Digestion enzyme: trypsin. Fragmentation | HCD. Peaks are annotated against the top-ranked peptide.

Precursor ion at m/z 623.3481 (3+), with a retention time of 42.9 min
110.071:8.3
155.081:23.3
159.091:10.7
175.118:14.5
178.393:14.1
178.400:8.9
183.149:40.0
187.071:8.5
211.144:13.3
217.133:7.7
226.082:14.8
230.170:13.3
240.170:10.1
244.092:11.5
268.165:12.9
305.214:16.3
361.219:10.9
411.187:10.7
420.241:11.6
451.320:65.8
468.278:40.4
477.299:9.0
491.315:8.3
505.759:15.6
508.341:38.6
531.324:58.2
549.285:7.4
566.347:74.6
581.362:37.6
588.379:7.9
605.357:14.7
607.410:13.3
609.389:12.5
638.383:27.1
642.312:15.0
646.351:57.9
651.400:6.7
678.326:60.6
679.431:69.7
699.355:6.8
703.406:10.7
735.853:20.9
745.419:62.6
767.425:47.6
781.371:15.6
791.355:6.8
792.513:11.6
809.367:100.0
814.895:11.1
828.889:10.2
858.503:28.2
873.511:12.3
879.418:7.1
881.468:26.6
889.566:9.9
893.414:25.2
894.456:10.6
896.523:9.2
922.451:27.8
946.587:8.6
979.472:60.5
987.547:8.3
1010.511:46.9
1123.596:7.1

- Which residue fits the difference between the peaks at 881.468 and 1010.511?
  The separation is 129.043, consistent with glutamate (E) at residue mass 129.043.

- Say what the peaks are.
  m/z 175.118: y(1)
m/z 305.214: tag ion
m/z 361.219: y(3)
m/z 468.278: b(1)
m/z 531.324: y(5)
m/z 581.362: b(2)
m/z 638.383: b(3)
m/z 646.351: y(6)
m/z 745.419: y(7)
m/z 767.425: b(4)
m/z 858.503: y(8)
m/z 881.468: b(5)
m/z 987.547: y(9)
m/z 1010.511: b(6)
m/z 1123.596: b(7)

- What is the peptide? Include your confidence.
  [+304.2071]-YIGENELVDGISVR, probability 90%

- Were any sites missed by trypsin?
  None present.